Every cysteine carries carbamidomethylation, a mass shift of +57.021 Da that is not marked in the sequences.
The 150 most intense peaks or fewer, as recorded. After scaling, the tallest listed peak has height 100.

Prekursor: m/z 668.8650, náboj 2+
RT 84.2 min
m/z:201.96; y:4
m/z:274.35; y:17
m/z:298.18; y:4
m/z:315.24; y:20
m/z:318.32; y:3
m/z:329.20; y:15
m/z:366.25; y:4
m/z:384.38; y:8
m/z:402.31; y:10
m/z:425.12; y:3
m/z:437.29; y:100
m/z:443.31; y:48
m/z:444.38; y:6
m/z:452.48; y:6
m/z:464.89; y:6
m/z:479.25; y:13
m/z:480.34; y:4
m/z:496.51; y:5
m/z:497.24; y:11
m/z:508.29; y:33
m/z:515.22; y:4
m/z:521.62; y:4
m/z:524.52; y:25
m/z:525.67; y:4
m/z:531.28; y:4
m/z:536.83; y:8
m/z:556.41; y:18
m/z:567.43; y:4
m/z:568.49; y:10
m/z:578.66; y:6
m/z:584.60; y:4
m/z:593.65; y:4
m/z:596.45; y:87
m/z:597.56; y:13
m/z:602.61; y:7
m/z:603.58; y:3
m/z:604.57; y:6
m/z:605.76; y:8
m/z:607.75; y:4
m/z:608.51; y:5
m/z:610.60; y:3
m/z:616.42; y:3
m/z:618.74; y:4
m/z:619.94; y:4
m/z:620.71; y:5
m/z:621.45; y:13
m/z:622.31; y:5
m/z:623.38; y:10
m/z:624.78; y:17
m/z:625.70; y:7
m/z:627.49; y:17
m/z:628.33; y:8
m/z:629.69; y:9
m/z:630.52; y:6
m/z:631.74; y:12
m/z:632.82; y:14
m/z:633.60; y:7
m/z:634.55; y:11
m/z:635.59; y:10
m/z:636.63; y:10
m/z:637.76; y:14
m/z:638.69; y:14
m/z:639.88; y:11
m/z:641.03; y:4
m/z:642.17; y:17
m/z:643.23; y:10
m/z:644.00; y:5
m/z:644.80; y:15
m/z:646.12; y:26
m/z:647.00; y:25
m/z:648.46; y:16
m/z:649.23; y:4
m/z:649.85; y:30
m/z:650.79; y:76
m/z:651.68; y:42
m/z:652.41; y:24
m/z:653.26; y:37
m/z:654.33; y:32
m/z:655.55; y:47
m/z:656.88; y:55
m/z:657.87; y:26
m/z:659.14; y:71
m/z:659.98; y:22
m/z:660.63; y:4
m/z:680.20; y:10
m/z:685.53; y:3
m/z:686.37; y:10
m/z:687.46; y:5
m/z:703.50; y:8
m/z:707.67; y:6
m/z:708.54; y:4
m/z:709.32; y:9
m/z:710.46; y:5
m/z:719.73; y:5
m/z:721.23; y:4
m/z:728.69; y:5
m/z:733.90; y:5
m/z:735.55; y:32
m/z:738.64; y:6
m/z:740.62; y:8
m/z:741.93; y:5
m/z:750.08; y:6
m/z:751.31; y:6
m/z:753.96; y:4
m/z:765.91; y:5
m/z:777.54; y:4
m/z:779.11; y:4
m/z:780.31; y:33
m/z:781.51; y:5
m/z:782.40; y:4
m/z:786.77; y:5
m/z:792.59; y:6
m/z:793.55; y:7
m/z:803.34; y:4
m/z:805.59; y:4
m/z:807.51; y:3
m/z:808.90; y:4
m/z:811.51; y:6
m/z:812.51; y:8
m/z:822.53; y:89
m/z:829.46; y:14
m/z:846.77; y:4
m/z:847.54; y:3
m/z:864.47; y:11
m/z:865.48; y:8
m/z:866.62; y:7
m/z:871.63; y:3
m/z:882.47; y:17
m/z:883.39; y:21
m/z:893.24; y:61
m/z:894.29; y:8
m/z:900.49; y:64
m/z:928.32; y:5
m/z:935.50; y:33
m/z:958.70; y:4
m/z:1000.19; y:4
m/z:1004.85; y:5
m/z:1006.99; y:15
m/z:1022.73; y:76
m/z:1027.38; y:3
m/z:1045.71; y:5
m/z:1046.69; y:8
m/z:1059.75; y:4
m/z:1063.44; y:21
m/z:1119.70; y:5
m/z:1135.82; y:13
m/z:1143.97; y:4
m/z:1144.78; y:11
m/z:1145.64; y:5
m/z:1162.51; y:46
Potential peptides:
1) NSLSISNLAYVR: 99%
Mods: none | Elemental formula: C58H97N17O19 | Calculated mass: 1335.7147 Da | Matched intensity: 31% | Cleavages seen: 10 of 11 | Protein match: Exocyst complex component SEC10 (SEC10, Q06245) | Protein positions: 370-381 | Species: Saccharomyces cerevisiae | Neutral mass: 1335.715 Da | Residues the ladder does not order: N1-S2
Assigned peaks: b2 (201.96), y2 (274.35), b3-17 (298.18), b3 (315.24), b4 (402.31), y3 (437.29), b5-18 (497.24), y4 (508.29), b5 (515.22), y10^2 (568.49), y5 (621.45), y5 13C (622.31), y6 (735.55), b8-18 (811.51), b8-17 (812.51), y7 (822.53), b8 (829.46), b9-18 (882.47), b9-17 (883.39), b9 (900.49), y8 (935.50), y9 (1022.73), b10 (1063.44), y10 (1135.82), b11 (1162.51)

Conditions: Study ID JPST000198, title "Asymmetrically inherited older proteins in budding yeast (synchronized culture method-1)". The origin of the sample is Saccharomyces cerevisiae. Sample conditions: material: mother cells; treatment: alpha-factor synchronization; time: one cell cycle after G1 release; fraction: fraction 20. enzyme=trypsin. Recorded on LTQ Orbitrap. Fragment m/z values are accurate only to about 0.5.